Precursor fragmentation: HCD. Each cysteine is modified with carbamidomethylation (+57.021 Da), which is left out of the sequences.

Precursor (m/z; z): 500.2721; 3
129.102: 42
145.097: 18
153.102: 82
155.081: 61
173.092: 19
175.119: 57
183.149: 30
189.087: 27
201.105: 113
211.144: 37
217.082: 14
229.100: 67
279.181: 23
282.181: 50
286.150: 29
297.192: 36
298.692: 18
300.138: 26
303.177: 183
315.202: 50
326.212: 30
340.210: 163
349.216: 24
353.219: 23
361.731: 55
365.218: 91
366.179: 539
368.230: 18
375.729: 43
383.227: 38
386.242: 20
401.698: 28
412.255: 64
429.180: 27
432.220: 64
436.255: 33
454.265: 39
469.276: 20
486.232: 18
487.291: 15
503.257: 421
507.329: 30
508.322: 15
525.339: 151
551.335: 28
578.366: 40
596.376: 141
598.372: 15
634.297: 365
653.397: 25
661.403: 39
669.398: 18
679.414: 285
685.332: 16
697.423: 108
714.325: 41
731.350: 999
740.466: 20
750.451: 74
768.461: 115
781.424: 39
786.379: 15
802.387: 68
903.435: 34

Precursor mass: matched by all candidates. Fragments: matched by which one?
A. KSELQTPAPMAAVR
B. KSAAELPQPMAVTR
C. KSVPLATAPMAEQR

The answer is KSVPLATAPMAEQR, option C. How many b and y ions does each candidate match? 2 for A, 1 for B and 18 for C.

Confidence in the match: 99%
Fragment annotation: 731.35 = y6 | 366.18 = y6^2 | 503.26 = y4 | 634.30 = y5 | 679.41 = b7-H2O | 303.18 = y2 | 340.21 = b7-H2O^2 | 525.34 = b5 | 596.38 = b6 | 768.46 = b8 | 201.11 = internal PM-CO | 697.42 = b7 | 750.45 = b8-H2O | 802.39 = y7 | 229.10 = internal PM | 432.22 = y3 | 412.26 = b4 | 155.08 = internal AT-H2O | 175.12 = y1 | 282.18 = internal PLA | 315.20 = b3 | 375.73 = b8-H2O^2 | 714.33 = y6-NH3 | 578.37 = b6-H2O | 454.27 = internal PLATA | 383.23 = internal PLAT | 211.14 = internal PL | 297.19 = b3-H2O | 903.44 = y8 | 183.15 = internal PL-CO | 507.33 = b5-H2O | 286.15 = y2-NH3 | 401.70 = y7^2 | 429.18 = internal PMAE | 300.14 = internal APM | 349.22 = b7^2 | 740.47 = a8 | 173.09 = internal AT | 145.10 = internal AT-CO | 486.23 = y4-NH3 | 298.69 = b6^2